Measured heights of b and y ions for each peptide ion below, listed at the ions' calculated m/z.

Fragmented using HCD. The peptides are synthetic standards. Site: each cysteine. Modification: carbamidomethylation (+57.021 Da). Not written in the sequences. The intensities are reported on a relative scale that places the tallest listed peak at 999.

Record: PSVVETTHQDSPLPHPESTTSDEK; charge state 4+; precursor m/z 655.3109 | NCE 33
147.113 423 y1
185.092 948 b2
276.155 794 y2
284.160 412 b3
383.229 126 b4
391.182 63 y3
426.217 71 b8^2+
478.214 99 y4
490.246 71 b9^2+
497.222 577 y9^2+
512.271 97 b5
542.602 49 b15^3+
547.759 103 b10^2+
565.752 45 y10^2+
579.262 89 y5
591.275 292 b11^2+
614.278 416 y11^2+
635.626 188 y17^3+
639.802 125 b12^2+
669.308 40 y18^3+
670.820 21 y12^2+
680.310 66 y6
696.344 194 b13^2+
702.991 103 y19^3+
714.367 29 b7
719.346 97 y13^2+
744.870 37 b14^2+
746.005 169 y20^3+
762.862 253 y14^2+
767.342 274 y7
779.028 324 y21^3+
781.696 34 b22^3+
812.050 237 y22^3+
813.400 49 b15^2+
820.376 162 y15^2+
841.061 427 y23^3+
851.426 40 b8
884.405 109 y16^2+
896.384 119 y8
952.935 110 y17^2+
993.437 999 y9
1003.458 80 y18^2+
1053.982 58 y19^2+
1094.511 35 b10
1114.527 38 b21^2+
1118.504 53 y20^2+
1130.496 66 y10
1181.543 56 b11
1227.549 193 y11
1391.680 68 b13

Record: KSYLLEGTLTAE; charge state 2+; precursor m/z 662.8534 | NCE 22
148.060 622 y1
216.134 18 b2
219.098 923 y2
320.145 432 y3
379.198 31 b3
433.229 110 y4
446.742 19 b8^2+
492.282 226 b4
503.284 57 b9^2+
534.277 23 y5
553.808 402 b10^2+
589.327 211 b11^2+
591.298 233 y6
605.366 440 b5
720.341 263 y7
734.408 385 b6
791.430 57 b7
833.425 184 y8
892.477 249 b8
946.509 26 y9
1005.562 776 b9
1106.609 999 b10
1177.646 496 b11

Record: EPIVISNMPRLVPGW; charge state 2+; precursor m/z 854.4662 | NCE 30
205.097 102 y1
227.103 58 b2
262.119 152 y2
340.187 135 b3
359.171 999 y3
439.255 210 b4
458.240 28 y4
552.339 63 b5
569.308 6 b10^2+
625.850 21 b11^2+
639.371 13 b6
675.384 14 b12^2+
727.425 12 y6
753.414 10 b7
789.945 5 y14^2+
824.478 278 y7
884.455 14 b8
955.518 99 y8
1069.561 170 y9
1137.609 7 b10
1156.593 749 y10
1250.693 22 b11
1269.677 538 y11
1349.761 265 b12
1368.746 207 y12
1481.830 37 y13
1503.835 6 b14

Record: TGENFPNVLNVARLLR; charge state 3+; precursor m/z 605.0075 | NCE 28
159.076 67 b2
175.119 24 y1
288.119 45 b3
402.162 53 b4
477.814 29 y8^2+
549.230 68 b5
584.370 60 y10^2+
632.896 999 y11^2+
706.430 247 y12^2+
763.452 302 y13^2+
827.973 87 y14^2+
856.484 80 y15^2+

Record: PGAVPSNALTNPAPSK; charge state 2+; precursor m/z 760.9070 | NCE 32
147.113 38 y1
155.081 163 b2
226.119 999 b3
234.145 47 y2
325.187 403 b4
331.198 311 y3
402.235 20 y4
422.240 21 b5
499.287 165 y5
598.817 55 y12^2+
613.330 76 y6
648.351 13 y13^2+
694.352 23 b8
714.378 63 y7
807.436 19 b9
827.462 45 y8
898.499 36 y9
908.484 13 b10
1012.542 28 y10
1022.527 42 b11
1099.574 49 y11
1190.616 18 b13
1196.627 677 y12
1295.695 16 y13
1423.754 10 y15